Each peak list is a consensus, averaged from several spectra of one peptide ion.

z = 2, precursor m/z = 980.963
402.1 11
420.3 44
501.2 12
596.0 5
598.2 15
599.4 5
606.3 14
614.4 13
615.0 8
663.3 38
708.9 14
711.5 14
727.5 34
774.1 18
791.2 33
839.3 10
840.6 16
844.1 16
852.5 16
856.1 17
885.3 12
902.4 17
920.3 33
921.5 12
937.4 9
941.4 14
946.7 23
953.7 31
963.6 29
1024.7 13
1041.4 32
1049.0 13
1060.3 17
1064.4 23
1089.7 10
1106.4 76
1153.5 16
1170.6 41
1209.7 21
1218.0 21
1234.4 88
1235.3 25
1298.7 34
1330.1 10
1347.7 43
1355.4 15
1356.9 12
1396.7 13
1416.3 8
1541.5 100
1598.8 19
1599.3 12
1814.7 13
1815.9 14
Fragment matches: 420.3 y4 | 606.3 y5 | 663.3 y6 | 791.2 y7 | 920.3 y8 | 1106.4 y9 | 1234.4 y10 | 1347.7 y11 | 852.5 y14(2+) | 501.2 b4 | 614.4 b5 | 727.5 b6 | 1041.4 b8 | 1170.6 b9 | 1298.7 b10 | 1355.4 b11 | 1541.5 b12 | 1598.8 b13 | 1814.7 b15 | 402.1 y4-H2O | 902.4 y8-H2O | 596.0 b5-H2O | 1153.5 b9-NH3 | 1235.3 y10 M+1
Possible peptides: {"AWQDILQWEQGWGSEK": "near certain, 99%"}
Formula: C90H125N23O27
Calculated monoisotopic mass: 1959.9115 Da
Organism: Schizosaccharomyces pombe
Stretches of unproven order: A1-W2, Q3-D4, S14-E15

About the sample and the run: The sample is from Schizosaccharomyces pombe. The technique used to fragment the peptides was CID. The fragment scans are low resolution (about ±0.5 m/z).